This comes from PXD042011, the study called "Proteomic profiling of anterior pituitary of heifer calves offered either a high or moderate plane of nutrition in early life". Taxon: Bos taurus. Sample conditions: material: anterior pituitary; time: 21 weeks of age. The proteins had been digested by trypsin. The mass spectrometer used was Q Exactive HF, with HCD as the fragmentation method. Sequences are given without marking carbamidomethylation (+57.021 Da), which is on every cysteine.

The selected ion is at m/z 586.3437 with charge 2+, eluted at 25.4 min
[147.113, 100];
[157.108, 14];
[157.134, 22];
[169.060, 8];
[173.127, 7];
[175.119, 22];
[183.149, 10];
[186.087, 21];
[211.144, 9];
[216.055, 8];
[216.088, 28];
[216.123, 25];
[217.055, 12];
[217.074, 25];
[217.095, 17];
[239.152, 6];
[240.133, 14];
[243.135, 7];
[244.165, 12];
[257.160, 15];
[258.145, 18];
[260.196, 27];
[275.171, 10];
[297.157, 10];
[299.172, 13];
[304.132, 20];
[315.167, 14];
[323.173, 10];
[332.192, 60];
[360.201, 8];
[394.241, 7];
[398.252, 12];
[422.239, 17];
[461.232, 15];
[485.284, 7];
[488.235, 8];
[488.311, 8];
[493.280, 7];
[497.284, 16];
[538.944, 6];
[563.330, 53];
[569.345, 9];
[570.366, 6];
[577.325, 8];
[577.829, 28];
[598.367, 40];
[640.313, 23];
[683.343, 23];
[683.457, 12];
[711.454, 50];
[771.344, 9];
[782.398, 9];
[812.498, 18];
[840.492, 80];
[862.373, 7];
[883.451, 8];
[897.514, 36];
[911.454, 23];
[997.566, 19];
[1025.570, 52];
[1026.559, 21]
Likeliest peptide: RIQSLLEGQK
Probability: 99%
Modified residues: none; Elemental formula: C50H90N16O16; Calculated monoisotopic mass: 1170.6721 Da; Precursor mass error: +0.7 ppm; Matched intensity: 51%; Cleavages seen: 7 of 9; Stretches of unproven order: R1-Q3
Assignments: 147.113 is y1, 840.492 is b7, 332.192 is y3, 1025.570 is b9, 711.454 is b6, 598.367 is b5, 897.514 is b8, 577.829 is precursor-17^2+, 186.087 is int GQ, 997.566 is y9-18, 258.145 is y2-17, 812.498 is a7, 461.232 is y4, 257.160 is y2-18, 315.167 is y3-17, 398.252 is b3, 683.457 is a6, 275.171 is y2, 243.135 is int LE, 485.284 is b4